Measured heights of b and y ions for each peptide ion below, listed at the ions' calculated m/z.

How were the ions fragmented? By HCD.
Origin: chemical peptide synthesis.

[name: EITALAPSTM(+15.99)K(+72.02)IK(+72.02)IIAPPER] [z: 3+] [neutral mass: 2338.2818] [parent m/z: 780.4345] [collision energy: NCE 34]
mass, Relative, annotation
175.119, 46, y1+
243.134, 9, b2+
304.162, 100, y2+
401.214, 4, y3+
415.219, 8, b4+
498.267, 34, y4+
569.304, 17, y5+
599.340, 10, b6+
682.388, 18, y6+
795.472, 10, y7+
995.588, 13, y8+

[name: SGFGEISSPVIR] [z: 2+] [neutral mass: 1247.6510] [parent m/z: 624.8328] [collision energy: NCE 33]
mass, Relative, annotation
145.061, 3, b2+
175.119, 15, y1+
288.203, 2, y2+
292.129, 9, b3+
349.151, 7, b4+
386.240, 1, y7++
387.271, 1, y3+
478.193, 11, b5+
484.324, 18, y4+
552.806, 1, y10++
571.356, 23, y5+
591.277, 2, b6+
658.388, 100, y6+
771.472, 72, y7+
900.515, 24, y8+
957.536, 75, y9+
1104.605, 3, y10+
1161.626, 1, y11+

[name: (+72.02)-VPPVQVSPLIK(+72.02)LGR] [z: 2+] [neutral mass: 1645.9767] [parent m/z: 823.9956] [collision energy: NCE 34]
mass, Relative, annotation
175.119, 7, y1+
232.140, 3, y2+
269.150, 3, b2+
345.224, 2, y3+
478.300, 1, y8++
545.341, 4, y4+
658.425, 3, y5+
689.924, 4, y12++
738.451, 100, y13++
868.561, 19, y7+
955.594, 31, y8+
1054.662, 17, y9+
1182.720, 18, y10+
1281.789, 7, y11+
1378.842, 15, y12+